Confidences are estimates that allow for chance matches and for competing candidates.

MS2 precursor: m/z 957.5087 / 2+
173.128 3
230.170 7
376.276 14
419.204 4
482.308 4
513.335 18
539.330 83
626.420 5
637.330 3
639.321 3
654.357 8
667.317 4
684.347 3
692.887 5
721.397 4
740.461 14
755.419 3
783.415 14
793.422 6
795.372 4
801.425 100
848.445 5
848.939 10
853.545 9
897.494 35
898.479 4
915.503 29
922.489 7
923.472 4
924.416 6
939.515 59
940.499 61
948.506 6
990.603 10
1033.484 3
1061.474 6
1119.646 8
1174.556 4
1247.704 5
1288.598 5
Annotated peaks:
* 376.276 = y1
* 513.335 = y2
* 626.420 = y3
* 740.461 = y4
* 853.545 = y5
* 990.603 = y6
* 1119.646 = y7
* 1247.704 = y8
* 692.887 = y9 2+
* 721.397 = y10 2+
* 793.422 = y12 2+
* 667.317 = b7
* 795.372 = b8
* 924.416 = b9
* 1061.474 = b10
* 1174.556 = b11
* 1288.598 = b12
* 848.445 = y13-H2O 2+
* 848.939 = y13-NH3 2+
* 898.479 = y14-NH3 2+
* 173.128 = a2
* 639.321 = a7
* 1033.484 = a10
* 948.506 = precursor-H2O 2+
* 230.170 = whole tag
Best match: TVQGSGHQEHINIHK[TMT6plex] 0.99
Modified residues: a TMT 6/10/11-plex tag on K15
Calculated mass: 1913.0070 Da
Source protein: Src substrate cortactin (CTTN, Q14247)
Protein's organism: Homo sapiens
Residues whose order the peaks leave open: T1-Q3, G4-S5

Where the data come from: Source species: Homo sapiens. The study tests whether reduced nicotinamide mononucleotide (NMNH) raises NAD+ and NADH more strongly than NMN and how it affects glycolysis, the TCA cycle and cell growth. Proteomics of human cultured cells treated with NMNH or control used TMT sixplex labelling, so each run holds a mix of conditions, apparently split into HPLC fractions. Sample conditions: material: cultured cells. Protein digestion was performed with trypsin. How were the spectra acquired? On Orbitrap Fusion Lumos, using HCD.